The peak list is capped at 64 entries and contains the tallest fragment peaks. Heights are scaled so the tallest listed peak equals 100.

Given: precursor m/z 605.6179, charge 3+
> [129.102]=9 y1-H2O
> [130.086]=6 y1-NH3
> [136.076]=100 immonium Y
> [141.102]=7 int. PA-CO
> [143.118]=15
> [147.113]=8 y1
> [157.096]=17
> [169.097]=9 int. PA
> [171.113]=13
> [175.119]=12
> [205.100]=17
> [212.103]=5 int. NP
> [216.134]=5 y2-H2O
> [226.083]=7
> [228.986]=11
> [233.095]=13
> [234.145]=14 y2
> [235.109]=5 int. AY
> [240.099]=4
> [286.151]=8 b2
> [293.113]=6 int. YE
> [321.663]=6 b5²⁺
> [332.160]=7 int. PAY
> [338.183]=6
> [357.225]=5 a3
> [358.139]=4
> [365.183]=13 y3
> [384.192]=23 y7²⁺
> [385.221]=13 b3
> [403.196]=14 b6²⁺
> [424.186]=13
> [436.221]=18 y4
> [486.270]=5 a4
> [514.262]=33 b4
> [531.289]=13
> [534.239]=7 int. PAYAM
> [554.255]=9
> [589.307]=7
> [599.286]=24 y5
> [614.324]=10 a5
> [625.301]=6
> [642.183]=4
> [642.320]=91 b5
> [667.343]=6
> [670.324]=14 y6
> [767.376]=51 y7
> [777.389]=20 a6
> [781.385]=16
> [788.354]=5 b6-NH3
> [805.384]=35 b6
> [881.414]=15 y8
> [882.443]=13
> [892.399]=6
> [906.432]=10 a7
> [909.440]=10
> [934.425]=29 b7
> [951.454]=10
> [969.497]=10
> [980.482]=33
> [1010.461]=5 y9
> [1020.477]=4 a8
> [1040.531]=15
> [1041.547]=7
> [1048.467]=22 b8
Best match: REVEQYENPAYAMSK (very high, 99%)
Chemical formula: C78H119N21O27S | Calculated monoisotopic mass: 1813.8305 Da | Mass error: +0.8 ppm | Bond coverage: 13 of 14 | Stretches of unproven order: R1-E2

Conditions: Sample conditions: organism: Metallosphaera javensis; material: whole cells; treatment: none (host monoculture). The sample was digested using trypsin. The instrument in this experiment was Orbitrap Exploris 480; ions were fragmented by HCD.